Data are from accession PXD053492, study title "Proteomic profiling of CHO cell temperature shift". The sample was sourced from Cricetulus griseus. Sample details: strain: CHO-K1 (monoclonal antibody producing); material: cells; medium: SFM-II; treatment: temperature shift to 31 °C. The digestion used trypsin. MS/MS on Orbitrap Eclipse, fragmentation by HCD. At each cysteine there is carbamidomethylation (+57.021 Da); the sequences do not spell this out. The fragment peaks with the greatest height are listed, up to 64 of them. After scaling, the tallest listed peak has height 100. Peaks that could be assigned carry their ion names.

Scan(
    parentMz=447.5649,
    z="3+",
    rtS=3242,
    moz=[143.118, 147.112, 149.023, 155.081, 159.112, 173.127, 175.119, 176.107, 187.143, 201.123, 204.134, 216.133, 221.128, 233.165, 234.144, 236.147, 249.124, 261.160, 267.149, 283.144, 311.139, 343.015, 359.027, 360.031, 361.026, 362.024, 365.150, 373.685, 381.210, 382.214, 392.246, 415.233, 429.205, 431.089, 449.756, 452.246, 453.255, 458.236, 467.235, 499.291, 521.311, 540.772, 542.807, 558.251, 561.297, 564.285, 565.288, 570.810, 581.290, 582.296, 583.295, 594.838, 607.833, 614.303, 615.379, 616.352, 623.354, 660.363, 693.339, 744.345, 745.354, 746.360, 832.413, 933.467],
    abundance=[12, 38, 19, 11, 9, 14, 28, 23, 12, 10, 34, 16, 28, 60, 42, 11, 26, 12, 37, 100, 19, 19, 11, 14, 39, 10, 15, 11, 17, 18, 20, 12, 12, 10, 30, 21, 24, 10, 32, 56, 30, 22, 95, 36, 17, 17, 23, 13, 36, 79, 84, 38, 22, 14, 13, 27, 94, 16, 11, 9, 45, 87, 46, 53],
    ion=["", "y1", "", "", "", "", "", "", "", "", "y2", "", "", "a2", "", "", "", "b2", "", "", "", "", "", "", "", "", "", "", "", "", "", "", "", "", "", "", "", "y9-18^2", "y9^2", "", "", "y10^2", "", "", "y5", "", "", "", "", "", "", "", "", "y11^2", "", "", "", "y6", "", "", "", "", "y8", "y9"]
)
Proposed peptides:
#1 IFFTGDVNKDGK: confident
Elemental formula: C61H93N15O19 | Calculated mass: 1339.6772 Da | Precursor mass error: -3.2 ppm | Matched intensity: 19% | Bonds covered: 8 of 11 | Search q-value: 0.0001 | Order taken from the database: G5-D6, N8-D10